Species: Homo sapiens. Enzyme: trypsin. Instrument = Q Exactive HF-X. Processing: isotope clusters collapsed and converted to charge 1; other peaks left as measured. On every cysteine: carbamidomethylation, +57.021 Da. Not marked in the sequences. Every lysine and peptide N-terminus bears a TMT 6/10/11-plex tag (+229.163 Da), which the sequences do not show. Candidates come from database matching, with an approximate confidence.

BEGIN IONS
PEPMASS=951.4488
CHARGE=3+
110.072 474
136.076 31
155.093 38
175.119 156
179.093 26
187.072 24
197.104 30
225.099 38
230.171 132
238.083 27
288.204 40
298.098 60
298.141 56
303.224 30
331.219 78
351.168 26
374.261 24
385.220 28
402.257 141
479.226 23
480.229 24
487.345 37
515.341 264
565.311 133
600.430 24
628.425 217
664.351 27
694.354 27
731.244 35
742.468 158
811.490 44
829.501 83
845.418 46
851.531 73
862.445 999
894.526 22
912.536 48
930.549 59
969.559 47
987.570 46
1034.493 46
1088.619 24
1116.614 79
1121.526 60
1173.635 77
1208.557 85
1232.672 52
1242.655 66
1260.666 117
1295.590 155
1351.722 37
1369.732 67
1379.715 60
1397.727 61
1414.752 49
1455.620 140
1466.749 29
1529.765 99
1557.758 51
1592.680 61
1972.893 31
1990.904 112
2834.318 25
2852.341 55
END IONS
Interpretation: TALINSTGEGSHCSSSGDPAEYNLR [firm]
PTMs: only the fixed ones; Chemical formula: C114[13C]4H187N34[15N]O45S; Calculated mass: 2851.3246 Da; Error: +0.0 ppm; Intensity explained: 92%; Bond coverage: 21 of 24; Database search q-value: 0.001; From protein: Isoform ADelta10 of Prelamin-A/C (LMNA, P02545-3); Residues: 528-552; Neutral mass: 2851.325 Da; Residues whose order the peaks leave open: G17-D18, P19-A20, Y22-N23
Labelled peaks:
  110.07 Imm-H
  136.08 Imm-Y
  175.12 y1
  187.07 internal GE
  197.10 internal SH-CO
  225.10 internal SH
  230.17 intact tag
  288.20 y2
  298.10 internal HC
  298.14 internal PAE
  303.22 a1
  331.22 b1
  374.26 a2
  385.22 y3-NH3
  402.26 b2
  480.23 y8-H2O 2+
  487.35 a3
  515.34 b3
  565.31 y4
  600.43 a4
  628.43 b4
  694.35 y5
  742.47 b5
  811.49 b6-H2O
  829.50 b6
  845.42 y7-NH3
  862.45 y7
  912.54 b7-H2O
  930.55 b7
  969.56 b8-H2O
  987.57 b8
  1034.49 y9
  1088.62 a9
  1116.61 b9
  1121.53 y10
  1173.64 b10
  1208.56 y11
  1232.67 a11
  1242.66 b11-H2O
  1260.67 b11
  1295.59 y12
  1369.73 a12
  1379.72 b12-H2O
  1397.73 b12
  1455.62 y13
  1529.77 a13
  1557.76 b13
  1592.68 y14
  1972.89 b18-H2O
  1990.90 b18
  2852.34 prec